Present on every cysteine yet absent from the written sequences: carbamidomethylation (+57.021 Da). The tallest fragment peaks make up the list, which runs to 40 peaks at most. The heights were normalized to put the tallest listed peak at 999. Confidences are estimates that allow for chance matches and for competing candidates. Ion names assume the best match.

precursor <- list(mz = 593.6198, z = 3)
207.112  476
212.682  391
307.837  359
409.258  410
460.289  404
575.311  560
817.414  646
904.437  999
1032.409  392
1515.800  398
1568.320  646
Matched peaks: 460.289 (y4), 575.311 (y5), 817.414 (y8), 904.437 (y9)
Assignment: AQGDGWIFSGGQDATIR
Confidence: fairly high, 90%
PTMs: none | Precursor error: -0.4 ppm | Explained intensity: 46% | Protein: PRO11 (pro11, A0A8S8ZGG8) | Position in protein: 509-525 | Protein's organism: Sordaria macrospora | Measured neutral mass: 1777.838 Da

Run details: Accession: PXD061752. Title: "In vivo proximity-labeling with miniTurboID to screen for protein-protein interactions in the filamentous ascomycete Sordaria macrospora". The sample was sourced from Sordaria macrospora. Recorded for this sample: material: mycelium, biotin affinity-enriched proteins; medium: Biomalt maize medium. Enzymatic digestion was performed using trypsin. Which instrument? Q Exactive HF. Processing: isotope clusters collapsed and converted to charge 1; other peaks left as measured.